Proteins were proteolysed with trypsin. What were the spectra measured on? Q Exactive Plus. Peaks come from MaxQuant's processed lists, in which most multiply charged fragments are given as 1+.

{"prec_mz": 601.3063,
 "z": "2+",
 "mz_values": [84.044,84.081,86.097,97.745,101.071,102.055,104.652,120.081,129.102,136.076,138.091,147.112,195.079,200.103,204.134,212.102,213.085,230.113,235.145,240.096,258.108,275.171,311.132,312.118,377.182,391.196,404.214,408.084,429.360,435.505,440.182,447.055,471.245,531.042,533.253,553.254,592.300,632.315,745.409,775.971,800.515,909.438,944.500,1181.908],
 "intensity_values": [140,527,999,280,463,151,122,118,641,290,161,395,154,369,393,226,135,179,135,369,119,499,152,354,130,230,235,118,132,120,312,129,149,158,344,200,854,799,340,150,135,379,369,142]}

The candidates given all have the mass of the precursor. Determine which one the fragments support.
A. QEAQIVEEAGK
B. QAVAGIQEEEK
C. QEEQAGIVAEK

A fits best.

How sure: 0.99
Assignments:
* 86.097 = Imm-L/I
* 592.300 = prec-H2O++
* 632.315 = y6
* 129.102 = y1-H2O
* 84.081 = Imm-K-NH3
* 275.171 = y3
* 101.071 = a1
* 147.112 = y1
* 204.134 = y2
* 909.438 = b8-H2O
* 240.096 = b2-H2O
* 200.103 = internal AQ
* 944.500 = y9
* 312.118 = b3-NH3
* 533.253 = y5
* 745.409 = y7
* 440.182 = b4-NH3
* 404.214 = y4
* 553.254 = b5-NH3
* 230.113 = a2
* 311.132 = b3-H2O
* 102.055 = Imm-E
* 471.245 = internal IVEE
* 84.044 = Imm-E-H2O
* 258.108 = b2